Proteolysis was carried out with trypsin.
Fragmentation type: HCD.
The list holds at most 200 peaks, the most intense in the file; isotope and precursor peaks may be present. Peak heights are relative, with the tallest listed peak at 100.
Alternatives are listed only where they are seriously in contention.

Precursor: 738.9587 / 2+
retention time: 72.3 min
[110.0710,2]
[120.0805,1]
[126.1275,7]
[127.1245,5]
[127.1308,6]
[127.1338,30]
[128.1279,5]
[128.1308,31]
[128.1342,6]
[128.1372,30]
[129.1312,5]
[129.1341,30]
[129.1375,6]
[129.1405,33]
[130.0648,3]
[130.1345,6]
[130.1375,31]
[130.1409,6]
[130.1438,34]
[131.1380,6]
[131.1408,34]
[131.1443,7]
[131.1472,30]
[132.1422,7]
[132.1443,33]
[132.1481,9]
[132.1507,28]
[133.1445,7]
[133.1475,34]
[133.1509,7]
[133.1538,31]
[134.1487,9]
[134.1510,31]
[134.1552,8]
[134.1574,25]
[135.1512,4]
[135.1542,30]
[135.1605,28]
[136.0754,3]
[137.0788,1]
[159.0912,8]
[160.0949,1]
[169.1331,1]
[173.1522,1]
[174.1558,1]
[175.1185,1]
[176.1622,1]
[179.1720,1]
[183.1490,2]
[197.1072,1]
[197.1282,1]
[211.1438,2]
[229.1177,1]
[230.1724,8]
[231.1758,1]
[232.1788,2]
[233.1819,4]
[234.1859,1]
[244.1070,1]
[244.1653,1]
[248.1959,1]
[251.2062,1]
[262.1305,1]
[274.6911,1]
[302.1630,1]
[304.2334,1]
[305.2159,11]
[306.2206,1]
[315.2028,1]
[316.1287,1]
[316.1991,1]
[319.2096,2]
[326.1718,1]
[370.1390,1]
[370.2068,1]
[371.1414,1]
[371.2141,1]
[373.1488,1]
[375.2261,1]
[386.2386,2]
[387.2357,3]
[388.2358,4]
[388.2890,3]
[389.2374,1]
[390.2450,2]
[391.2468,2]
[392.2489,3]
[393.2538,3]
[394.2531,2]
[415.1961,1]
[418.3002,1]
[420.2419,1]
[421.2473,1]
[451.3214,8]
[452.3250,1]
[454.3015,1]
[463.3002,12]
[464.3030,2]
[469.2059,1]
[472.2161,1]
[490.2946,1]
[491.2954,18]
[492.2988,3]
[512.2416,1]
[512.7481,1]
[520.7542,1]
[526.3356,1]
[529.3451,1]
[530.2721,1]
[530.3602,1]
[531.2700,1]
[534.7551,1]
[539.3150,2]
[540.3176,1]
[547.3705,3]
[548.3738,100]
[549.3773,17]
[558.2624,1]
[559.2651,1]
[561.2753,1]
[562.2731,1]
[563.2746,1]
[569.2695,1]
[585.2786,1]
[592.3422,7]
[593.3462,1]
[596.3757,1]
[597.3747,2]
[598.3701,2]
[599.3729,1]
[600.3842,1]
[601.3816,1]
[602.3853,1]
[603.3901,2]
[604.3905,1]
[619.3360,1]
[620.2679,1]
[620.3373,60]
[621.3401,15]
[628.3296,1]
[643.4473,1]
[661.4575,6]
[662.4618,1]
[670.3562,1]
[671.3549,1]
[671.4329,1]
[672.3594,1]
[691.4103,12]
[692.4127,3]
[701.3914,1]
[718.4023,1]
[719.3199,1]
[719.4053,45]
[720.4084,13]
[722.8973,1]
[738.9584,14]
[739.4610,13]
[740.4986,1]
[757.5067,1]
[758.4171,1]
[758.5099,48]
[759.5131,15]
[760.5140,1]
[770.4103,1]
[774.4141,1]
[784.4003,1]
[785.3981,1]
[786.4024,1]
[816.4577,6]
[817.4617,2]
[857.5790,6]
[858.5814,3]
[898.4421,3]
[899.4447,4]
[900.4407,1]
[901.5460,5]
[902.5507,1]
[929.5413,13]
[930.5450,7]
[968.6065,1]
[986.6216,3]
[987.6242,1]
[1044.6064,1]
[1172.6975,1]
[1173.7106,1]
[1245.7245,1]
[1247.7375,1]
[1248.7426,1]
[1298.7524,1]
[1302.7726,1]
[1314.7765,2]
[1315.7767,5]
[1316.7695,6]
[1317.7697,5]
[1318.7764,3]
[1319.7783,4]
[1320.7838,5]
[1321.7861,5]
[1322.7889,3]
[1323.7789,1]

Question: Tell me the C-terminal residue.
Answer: The residue is lysine (K).

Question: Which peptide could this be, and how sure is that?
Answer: (tmtpro)-WEVPLPK(tmtpro), 99%

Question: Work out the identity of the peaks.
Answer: 451.3214 -> y1 +K(tmtpro), 548.3738 -> y2 +P, 661.4575 -> y3 +L, 758.5099 -> y4 +P, 857.5790 -> y5 +V, 986.6216 -> y6 +E, 491.2954 -> b1 +(tmtpro)-W, 620.3373 -> b2 +E, 719.4053 -> b3 +V, 816.4577 -> b4 +P, 929.5413 -> b5 +L, 530.3602 -> y2-H2O, 643.4473 -> y3-H2O, 740.4986 -> y4-H2O, 968.6065 -> y6-H2O, 701.3914 -> b3-H2O, 463.3002 -> a1, 592.3422 -> a2, 691.4103 -> a3, 901.5460 -> a5, 738.9584 -> p++, 169.1331 -> internal-VP-CO, 183.1490 -> internal-PL-CO, 197.1282 -> internal-VP, 211.1438 -> internal-PL, 229.1177 -> internal-EV, 326.1718 -> internal-EVP, 159.0912 -> imm. W, 305.2159 -> tag ion, 126.1275 -> reporter, 127.1245 -> reporter, 127.1308 -> reporter, 127.1338 -> reporter, 128.1279 -> reporter, 128.1308 -> reporter, 128.1342 -> reporter, 128.1372 -> reporter, 129.1312 -> reporter, 129.1341 -> reporter, 129.1375 -> reporter, 129.1405 -> reporter, 130.1345 -> reporter, 130.1375 -> reporter, 130.1409 -> reporter, 130.1438 -> reporter, 131.1380 -> reporter, 131.1408 -> reporter, 131.1443 -> reporter, 131.1472 -> reporter, 132.1422 -> reporter, 132.1443 -> reporter, 132.1481 -> reporter, 132.1507 -> reporter, 133.1445 -> reporter, 133.1475 -> reporter, 133.1509 -> reporter, 133.1538 -> reporter, 134.1487 -> reporter, 134.1510 -> reporter, 134.1552 -> reporter, 134.1574 -> reporter, 135.1512 -> reporter, 135.1542 -> reporter, 135.1605 -> reporter, 160.0949 -> imm. W isotope, 306.2206 -> tag ion isotope, 452.3250 -> y1 isotope, 464.3030 -> a1 isotope, 492.2988 -> b1 isotope, 549.3773 -> y2 isotope, 593.3462 -> a2 isotope, 621.3401 -> b2 isotope, 662.4618 -> y3 isotope, 692.4127 -> a3 isotope, 720.4084 -> b3 isotope, 739.4610 -> p++ isotope, 759.5131 -> y4 isotope, 760.5140 -> y4 2nd isotope, 817.4617 -> b4 isotope, 858.5814 -> y5 isotope, 902.5507 -> a5 isotope, 930.5450 -> b5 isotope, 987.6242 -> y6 isotope

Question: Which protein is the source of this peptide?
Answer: Ribosome biogenesis protein NSA2 homolog (NSA2, O95478), residues 117 to 123.

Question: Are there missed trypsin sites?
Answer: Missed cleavages: none.

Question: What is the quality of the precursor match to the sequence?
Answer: We calculate m/z 738.9571, so the error is +2.1 ppm.